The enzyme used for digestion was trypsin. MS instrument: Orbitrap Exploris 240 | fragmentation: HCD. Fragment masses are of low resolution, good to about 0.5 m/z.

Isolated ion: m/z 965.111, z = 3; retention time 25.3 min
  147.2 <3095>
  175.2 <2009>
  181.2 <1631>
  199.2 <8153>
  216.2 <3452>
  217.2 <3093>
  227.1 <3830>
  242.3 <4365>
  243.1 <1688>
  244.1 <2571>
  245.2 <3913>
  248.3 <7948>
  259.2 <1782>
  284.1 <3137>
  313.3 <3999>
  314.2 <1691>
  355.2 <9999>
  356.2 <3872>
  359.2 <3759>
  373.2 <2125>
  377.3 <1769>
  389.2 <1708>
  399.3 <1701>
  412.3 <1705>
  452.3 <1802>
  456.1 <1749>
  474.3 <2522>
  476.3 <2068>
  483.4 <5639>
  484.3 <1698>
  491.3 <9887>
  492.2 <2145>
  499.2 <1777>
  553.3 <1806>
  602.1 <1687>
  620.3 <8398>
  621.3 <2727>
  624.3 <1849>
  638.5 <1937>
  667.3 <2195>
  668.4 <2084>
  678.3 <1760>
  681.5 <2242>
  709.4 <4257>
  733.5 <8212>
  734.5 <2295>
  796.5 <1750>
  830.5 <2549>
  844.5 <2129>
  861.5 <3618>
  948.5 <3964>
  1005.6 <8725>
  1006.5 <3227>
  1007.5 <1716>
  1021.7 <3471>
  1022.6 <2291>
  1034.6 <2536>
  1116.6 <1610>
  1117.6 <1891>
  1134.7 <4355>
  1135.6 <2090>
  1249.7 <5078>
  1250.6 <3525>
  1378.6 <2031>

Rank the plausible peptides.
LLKPGEAPTNYSDEEDEGSQLENETK
How sure: confident, 99%

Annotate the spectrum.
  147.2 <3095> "y1"
  175.2 <2009> "?"
  181.2 <1631> "?"
  199.2 <8153> "a2"
  216.2 <3452> "?"
  217.2 <3093> "?"
  227.1 <3830> "b2"
  242.3 <4365> "?"
  243.1 <1688> "?"
  244.1 <2571> "?"
  245.2 <3913> "?"
  248.3 <7948> "y2"
  259.2 <1782> "?"
  284.1 <3137> "?"
  313.3 <3999> "?"
  314.2 <1691> "?"
  355.2 <9999> "b7++ or b3"
  356.2 <3872> "?"
  359.2 <3759> "?"
  373.2 <2125> "?"
  377.3 <1769> "y3"
  389.2 <1708> "?"
  399.3 <1701> "?"
  412.3 <1705> "?"
  452.3 <1802> "b4"
  456.1 <1749> "?"
  474.3 <2522> "y4-NH3"
  476.3 <2068> "?"
  483.4 <5639> "?"
  484.3 <1698> "?"
  491.3 <9887> "y4"
  492.2 <2145> "y4 M+1"
  499.2 <1777> "?"
  553.3 <1806> "?"
  602.1 <1687> "?"
  620.3 <8398> "y5"
  621.3 <2727> "y5 M+1"
  624.3 <1849> "?"
  638.5 <1937> "b6"
  667.3 <2195> "?"
  668.4 <2084> "?"
  678.3 <1760> "?"
  681.5 <2242> "a7"
  709.4 <4257> "b7"
  733.5 <8212> "y6"
  734.5 <2295> "y6 M+1"
  796.5 <1750> "?"
  830.5 <2549> "?"
  844.5 <2129> "y7-NH3"
  861.5 <3618> "y7"
  948.5 <3964> "y8"
  1005.6 <8725> "y9"
  1006.5 <3227> "y9 M+1"
  1007.5 <1716> "?"
  1021.7 <3471> "b10"
  1022.6 <2291> "b10 M+1"
  1034.6 <2536> "?"
  1116.6 <1610> "y10-H2O"
  1117.6 <1891> "y10-NH3"
  1134.7 <4355> "y10"
  1135.6 <2090> "y10 M+1"
  1249.7 <5078> "y11"
  1250.6 <3525> "y11 M+1"
  1378.6 <2031> "y12"

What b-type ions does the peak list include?
b2, b4, b6, b7 and b10.

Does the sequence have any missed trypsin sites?
Missed sites: 0.

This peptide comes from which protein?
Membrane-associated progesterone receptor component 1 (413164, A0A7M7R8M4), residues 169 to 194.

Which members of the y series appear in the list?
y1, y2, y3, y4, y5, y6, y7, y8, y9, y10, y11 and y12.